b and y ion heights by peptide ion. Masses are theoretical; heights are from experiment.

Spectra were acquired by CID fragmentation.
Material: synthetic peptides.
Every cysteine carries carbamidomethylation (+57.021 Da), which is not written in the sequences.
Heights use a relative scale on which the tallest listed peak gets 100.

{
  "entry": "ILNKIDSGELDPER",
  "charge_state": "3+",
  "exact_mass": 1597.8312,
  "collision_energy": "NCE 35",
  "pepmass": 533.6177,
  "msms": [[175.119, 2, "y1"], [201.111, 4, "y3²⁺"], [227.175, 10, "b2"], [235.160, 1, "b4²⁺"], [258.624, 1, "y4²⁺"], [304.162, 2, "y2"], [315.166, 8, "y5²⁺"], [341.218, 2, "b3"], [349.216, 2, "b6²⁺"], [379.688, 1, "y6²⁺"], [392.732, 1, "b7²⁺"], [401.214, 38, "y3"], [408.198, 1, "y7²⁺"], [421.243, 2, "b8²⁺"], [451.714, 2, "y8²⁺"], [469.313, 3, "b4"], [485.764, 18, "b9²⁺"], [509.228, 3, "y9²⁺"], [516.241, 33, "y4"], [542.306, 15, "b10²⁺"], [565.770, 1, "y10²⁺"], [582.397, 3, "b5"], [599.819, 26, "b11²⁺"], [629.325, 25, "y5"], [648.346, 1, "b12²⁺"], [686.839, 100, "y12²⁺"], [697.424, 4, "b6"], [712.867, 1, "b13²⁺"], [743.381, 19, "y13²⁺"], [758.368, 2, "y6"], [784.456, 4, "b7"], [815.389, 1, "y7"], [841.478, 3, "b8"], [902.421, 1, "y8"], [970.520, 16, "b9"], [1017.448, 1, "y9"], [1083.604, 1, "b10"], [1130.532, 1, "y10"], [1198.631, 1, "b11"]]
}

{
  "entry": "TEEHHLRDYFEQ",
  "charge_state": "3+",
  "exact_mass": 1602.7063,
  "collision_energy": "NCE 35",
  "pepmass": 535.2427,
  "msms": [[231.098, 2, "b2"], [249.103, 1, "b4²⁺"], [276.119, 1, "y2"], [317.633, 1, "b5²⁺"], [360.140, 1, "b3"], [374.175, 1, "b6²⁺"], [423.187, 1, "y3"], [452.225, 1, "b7²⁺"], [497.199, 1, "b4"], [509.739, 6, "b8²⁺"], [554.265, 1, "y8²⁺"], [586.251, 1, "y4"], [591.270, 5, "b9²⁺"], [622.794, 2, "y9²⁺"], [634.258, 1, "b5"], [664.805, 34, "b10²⁺"], [687.315, 5, "y10²⁺"], [701.278, 1, "y5"], [729.326, 100, "b11²⁺"], [747.342, 1, "b6"], [751.837, 1, "y11²⁺"], [857.379, 1, "y6"], [903.443, 1, "b7"], [970.463, 1, "y7"], [1018.470, 1, "b8"], [1107.522, 1, "y8"], [1181.533, 1, "b9"], [1328.602, 1, "b10"]]
}

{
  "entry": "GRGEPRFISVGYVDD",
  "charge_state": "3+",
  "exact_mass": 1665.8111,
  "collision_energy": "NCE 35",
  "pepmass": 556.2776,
  "msms": [[214.130, 2, "b2"], [249.072, 26, "y2"], [249.127, 26, "b5²⁺"], [271.151, 1, "b3"], [327.178, 1, "b6²⁺"], [348.140, 15, "y3"], [400.194, 2, "b4"], [400.712, 1, "b7²⁺"], [457.254, 10, "b8²⁺"], [497.247, 1, "b5"], [500.770, 12, "b9²⁺"], [511.203, 2, "y4"], [550.304, 4, "b10²⁺"], [568.225, 4, "y5"], [578.815, 5, "b11²⁺"], [634.320, 1, "y11²⁺"], [653.348, 1, "b6"], [660.346, 61, "b12²⁺"], [667.293, 4, "y6"], [698.841, 1, "y12²⁺"], [709.881, 100, "b13²⁺"], [727.352, 1, "y13²⁺"], [754.325, 4, "y7"], [767.394, 72, "b14²⁺"], [800.416, 1, "b7"], [805.402, 1, "y14²⁺"], [867.409, 1, "y8"], [913.500, 1, "b8"], [1000.532, 1, "b9"], [1014.478, 1, "y9"], [1396.674, 1, "y12"]]
}

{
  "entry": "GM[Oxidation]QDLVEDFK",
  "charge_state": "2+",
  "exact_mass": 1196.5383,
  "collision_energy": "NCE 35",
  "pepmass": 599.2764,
  "msms": [[205.064, 14, "b2"], [294.181, 31, "y2"], [319.163, 1, "y5²⁺"], [333.123, 10, "b3"], [375.705, 1, "y6²⁺"], [409.208, 35, "y3"], [433.219, 1, "y7²⁺"], [448.150, 13, "b4"], [497.248, 12, "y8²⁺"], [538.251, 100, "y4"], [561.234, 36, "b5"], [570.766, 13, "y9²⁺"], [637.319, 67, "y5"], [660.302, 48, "b6"], [750.403, 30, "y6"], [789.345, 22, "b7"], [865.430, 46, "y7"], [904.372, 24, "b8"], [993.489, 93, "y8"], [1051.440, 15, "b9"]]
}

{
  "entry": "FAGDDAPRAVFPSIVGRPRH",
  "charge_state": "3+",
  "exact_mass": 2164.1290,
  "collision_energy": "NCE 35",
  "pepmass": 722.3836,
  "msms": [[219.113, 6, "b2"], [276.134, 3, "b3"], [283.169, 2, "y4²⁺"], [311.680, 3, "y5²⁺"], [361.214, 2, "y6²⁺"], [391.161, 9, "b4"], [409.231, 14, "y3"], [415.693, 1, "b8²⁺"], [417.756, 5, "y7²⁺"], [451.212, 6, "b9²⁺"], [461.272, 5, "y8²⁺"], [500.746, 5, "b10²⁺"], [506.188, 18, "b5"], [509.799, 18, "y9²⁺"], [565.332, 6, "y4"], [574.280, 13, "b11²⁺"], [583.333, 14, "y10²⁺"], [622.353, 12, "y5"], [622.807, 10, "b12²⁺"], [632.867, 13, "y11²⁺"], [666.323, 26, "b13²⁺"], [668.386, 29, "y12²⁺"], [674.278, 9, "b7"], [746.436, 4, "y13²⁺"], [772.399, 7, "b15²⁺"], [794.963, 14, "y14²⁺"], [800.910, 5, "b16²⁺"], [830.379, 18, "b8"], [830.481, 18, "y15²⁺"], [834.506, 1, "y7"], [878.960, 49, "b17²⁺"], [887.995, 19, "y16²⁺"], [901.416, 7, "b9"], [921.538, 3, "y8"], [927.487, 5, "b18²⁺"], [945.508, 5, "y17²⁺"], [974.019, 7, "y18²⁺"], [1000.485, 41, "b10"], [1005.537, 100, "b19²⁺"], [1009.538, 5, "y19²⁺"], [1018.590, 5, "y9"], [1147.553, 58, "b11"], [1165.659, 1, "y10"], [1331.638, 6, "b13"], [1444.722, 6, "b14"], [1543.790, 1, "b15"], [1756.913, 1, "b17"]]
}

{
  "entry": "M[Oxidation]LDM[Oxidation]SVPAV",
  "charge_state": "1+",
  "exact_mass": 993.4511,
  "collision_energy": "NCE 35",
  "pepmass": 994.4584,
  "msms": [[286.176, 1, "y3"], [376.154, 5, "b3"], [385.245, 1, "y4"], [472.277, 1, "y5"], [523.189, 9, "b4"], [610.221, 5, "b5"], [619.312, 1, "y6"], [709.290, 100, "b6"], [734.339, 1, "y7"], [806.342, 1, "b7"], [847.423, 1, "y8"], [877.379, 11, "b8"]]
}

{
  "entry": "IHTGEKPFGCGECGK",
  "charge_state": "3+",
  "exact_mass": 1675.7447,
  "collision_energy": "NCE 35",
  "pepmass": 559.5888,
  "msms": [[204.134, 1, "y2"], [205.113, 1, "b4²⁺"], [247.107, 1, "y4²⁺"], [251.150, 33, "b2"], [352.198, 4, "b3"], [355.633, 1, "y6²⁺"], [364.165, 4, "y3"], [382.208, 1, "b7²⁺"], [384.144, 1, "y7²⁺"], [409.219, 1, "b4"], [455.743, 1, "b8²⁺"], [457.678, 1, "y8²⁺"], [484.253, 1, "b9²⁺"], [493.208, 1, "y4"], [506.205, 7, "y9²⁺"], [538.262, 2, "b5"], [550.229, 4, "y5"], [564.269, 1, "b10²⁺"], [570.252, 6, "y10²⁺"], [592.779, 1, "b11²⁺"], [634.774, 1, "y11²⁺"], [657.301, 1, "b12²⁺"], [663.284, 35, "y12²⁺"], [666.357, 1, "b6"], [710.260, 2, "y6"], [713.808, 100, "y13²⁺"], [737.316, 1, "b13²⁺"], [763.410, 1, "b7"], [765.827, 5, "b14²⁺"], [767.281, 5, "y7"], [782.338, 2, "y14²⁺"], [910.478, 1, "b8"], [914.349, 1, "y8"], [967.500, 1, "b9"], [1011.402, 8, "y9"], [1139.497, 1, "y10"], [1184.552, 1, "b11"], [1268.540, 1, "y11"], [1325.561, 1, "y12"]]
}

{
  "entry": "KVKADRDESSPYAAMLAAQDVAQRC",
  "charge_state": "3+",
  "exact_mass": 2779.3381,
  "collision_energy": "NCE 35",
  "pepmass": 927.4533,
  "msms": [[271.668, 1, "b5²⁺"], [317.160, 1, "y5²⁺"], [335.150, 9, "y2"], [349.719, 1, "b6²⁺"], [356.266, 2, "b3"], [407.233, 1, "b7²⁺"], [427.303, 1, "b4"], [438.703, 1, "y7²⁺"], [463.208, 12, "y3"], [471.754, 1, "b8²⁺"], [474.222, 1, "y8²⁺"], [515.270, 1, "b9²⁺"], [534.245, 26, "y4"], [542.330, 2, "b5"], [558.786, 2, "b10²⁺"], [566.282, 1, "y10²⁺"], [607.312, 1, "b11²⁺"], [633.314, 14, "y5"], [667.321, 1, "y12²⁺"], [688.844, 5, "b12²⁺"], [698.431, 2, "b6"], [724.362, 15, "b13²⁺"], [748.341, 25, "y6"], [759.881, 32, "b14²⁺"], [784.371, 1, "y14²⁺"], [813.458, 4, "b7"], [825.401, 48, "b15²⁺"], [832.898, 2, "y15²⁺"], [876.399, 29, "y7"], [876.414, 29, "y16²⁺"], [881.943, 100, "b16²⁺"], [917.462, 48, "b17²⁺"], [919.930, 2, "y17²⁺"], [942.500, 1, "b8"], [947.436, 46, "y8"], [952.980, 60, "b18²⁺"], [984.451, 1, "y18²⁺"], [1017.010, 46, "b19²⁺"], [1018.473, 56, "y9"], [1029.532, 1, "b9"], [1041.965, 1, "y19²⁺"], [1074.523, 33, "b20²⁺"], [1116.564, 4, "b10"], [1120.015, 5, "y20²⁺"], [1124.057, 73, "b21²⁺"], [1131.557, 17, "y10"], [1159.576, 57, "b22²⁺"], [1177.529, 1, "y21²⁺"], [1213.047, 3, "y22²⁺"], [1213.617, 3, "b11"], [1223.605, 50, "b23²⁺"], [1262.598, 7, "y11"], [1301.656, 21, "b24²⁺"], [1326.629, 2, "y24²⁺"], [1333.635, 4, "y12"], [1376.680, 1, "b12"], [1404.672, 1, "y13"], [1447.718, 1, "b13"], [1518.755, 1, "b14"], [1567.736, 1, "y14"], [1649.795, 1, "b15"], [1664.788, 1, "y15"], [1751.820, 1, "y16"], [1762.879, 1, "b16"], [1833.916, 1, "b17"], [1838.852, 1, "y17"], [1904.953, 1, "b18"], [1967.895, 1, "y18"]]
}

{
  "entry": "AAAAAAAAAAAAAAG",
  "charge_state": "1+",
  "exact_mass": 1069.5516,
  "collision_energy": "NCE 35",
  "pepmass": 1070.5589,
  "msms": [[356.193, 1, "b5"], [427.230, 1, "b6"], [431.225, 1, "y6"], [498.267, 1, "b7"], [502.262, 1, "y7"], [569.304, 1, "b8"], [573.299, 1, "y8"], [640.341, 3, "b9"], [644.336, 1, "y9"], [711.378, 5, "b10"], [715.373, 1, "y10"], [782.416, 13, "b11"], [786.410, 1, "y11"], [853.453, 29, "b12"], [857.448, 1, "y12"], [924.490, 50, "b13"], [928.485, 1, "y13"], [995.527, 100, "b14"], [999.522, 1, "y14"]]
}

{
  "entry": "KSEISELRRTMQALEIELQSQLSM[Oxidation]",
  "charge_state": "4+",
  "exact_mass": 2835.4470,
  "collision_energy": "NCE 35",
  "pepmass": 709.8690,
  "msms": [[216.134, 4, "b2"], [253.085, 66, "y2"], [273.150, 1, "b5²⁺"], [315.178, 3, "b8³⁺"], [337.671, 3, "b6²⁺"], [345.177, 3, "b3"], [366.169, 37, "y3"], [367.212, 9, "b9³⁺"], [394.213, 6, "b7²⁺"], [444.575, 3, "b11³⁺"], [458.261, 7, "b4"], [472.264, 5, "b8²⁺"], [487.261, 5, "b12³⁺"], [494.228, 18, "y4"], [545.293, 23, "b5"], [548.635, 21, "b14³⁺"], [550.315, 9, "b9²⁺"], [581.260, 71, "y5"], [591.649, 73, "b15³⁺"], [600.838, 10, "b10²⁺"], [666.359, 46, "b11²⁺"], [674.336, 65, "b6"], [709.319, 1, "y6"], [710.053, 6, "b18³⁺"], [721.714, 8, "y18³⁺"], [730.388, 6, "b12²⁺"], [764.728, 11, "y19³⁺"], [781.749, 87, "b20³⁺"], [787.420, 39, "b7"], [822.403, 48, "y7"], [822.448, 48, "b14²⁺"], [831.433, 9, "y21³⁺"], [874.447, 8, "y22³⁺"], [886.970, 57, "b15²⁺"], [903.458, 21, "y23³⁺"], [943.512, 56, "b16²⁺"], [943.521, 56, "b8"], [947.474, 8, "y16²⁺"], [951.445, 31, "y8"], [1008.033, 100, "b17²⁺"], [1025.525, 6, "y17²⁺"], [1064.529, 37, "y9"], [1064.575, 37, "b18²⁺"], [1099.622, 2, "b9"], [1128.604, 16, "b19²⁺"], [1146.588, 1, "y19²⁺"], [1172.120, 10, "b20²⁺"], [1193.572, 5, "y10"], [1200.670, 1, "b10"], [1236.150, 20, "b21²⁺"], [1246.646, 1, "y21²⁺"], [1292.692, 1, "b22²⁺"], [1306.656, 2, "y11"], [1331.710, 1, "b11"], [1336.208, 1, "b23²⁺"], [1354.683, 1, "y23²⁺"], [1505.752, 1, "y13"], [1643.890, 1, "b14"], [1886.016, 1, "b16"]]
}

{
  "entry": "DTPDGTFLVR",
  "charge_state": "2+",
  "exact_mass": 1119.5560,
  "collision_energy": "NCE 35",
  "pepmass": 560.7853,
  "msms": [[175.119, 1, "y1"], [217.082, 2, "b2"], [274.187, 2, "y2"], [314.135, 1, "b3"], [318.197, 1, "y5²⁺"], [346.708, 1, "y6²⁺"], [387.271, 1, "y3"], [404.222, 1, "y7²⁺"], [429.162, 1, "b4"], [452.748, 100, "y8²⁺"], [486.183, 1, "b5"], [503.272, 1, "y9²⁺"], [534.340, 3, "y4"], [587.231, 1, "b6"], [635.388, 1, "y5"], [692.409, 2, "y6"], [734.299, 1, "b7"], [807.436, 1, "y7"], [847.383, 1, "b8"], [904.489, 11, "y8"], [946.452, 1, "b9"], [1005.536, 1, "y9"]]
}